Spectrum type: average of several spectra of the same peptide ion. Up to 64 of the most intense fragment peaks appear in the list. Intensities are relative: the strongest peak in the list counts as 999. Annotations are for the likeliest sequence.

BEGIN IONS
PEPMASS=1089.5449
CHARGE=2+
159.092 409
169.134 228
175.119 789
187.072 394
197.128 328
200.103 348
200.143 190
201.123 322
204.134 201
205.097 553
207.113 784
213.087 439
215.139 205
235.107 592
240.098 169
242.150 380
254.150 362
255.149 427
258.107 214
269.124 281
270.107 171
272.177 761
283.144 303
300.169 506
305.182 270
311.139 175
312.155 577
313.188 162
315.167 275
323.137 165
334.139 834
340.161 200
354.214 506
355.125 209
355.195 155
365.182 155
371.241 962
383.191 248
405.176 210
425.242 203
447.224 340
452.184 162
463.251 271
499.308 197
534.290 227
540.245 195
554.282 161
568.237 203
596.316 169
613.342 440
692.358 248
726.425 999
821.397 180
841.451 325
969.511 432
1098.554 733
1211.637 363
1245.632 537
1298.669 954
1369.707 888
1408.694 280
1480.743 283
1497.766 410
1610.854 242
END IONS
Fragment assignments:
| m/z | ion |
|---|---|
| 175.119 | y1 +R |
| 371.241 | y3 +PV |
| 613.342 | y5 +NQ |
| 726.425 | y6 +I |
| 841.451 | y7 +D |
| 969.511 | y8 +Q |
| 1098.554 | y9 +E |
| 1211.637 | y10 +I |
| 1298.669 | y11 +S |
| 1369.707 | y12 +A |
| 1497.766 | y13 +Q |
| 1610.854 | y14 +L |
| 235.107 | b2 +AY |
| 568.237 | b5 +FGE |
| 354.214 | y3-NH3 |
| 596.316 | y5-NH3 |
| 1480.743 | y13-NH3 |
| 207.113 | a2 |
| 540.245 | a5 |
| 169.134 | int PV-CO |
| 187.072 | int GE |
| 197.128 | int PV |
| 200.103 | int QA |
| 201.123 | int SI |
| 205.097 | int FG |
| 240.098 | int EQ-H2O |
| 242.150 | int LQ |
| 258.107 | int EQ |
| 283.144 | int YF-CO |
| 311.139 | int YF |
| 313.188 | int LQA |
| 334.139 | int FGE |
| 340.161 | int NQP |
| 447.224 | int FGEL |
Candidate sequences:
1. AYFGELQASIEQDINQPVR (0.99)
Modifications: none; Elemental formula: C96H148N26O32; Backbone bonds with an ion: 13 of 18; Order not shown by the fragments: A1-Y2, F3-E5, N15-Q16, P17-V18

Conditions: The sample under study is from Escherichia coli. Note that fragmentation was by HCD.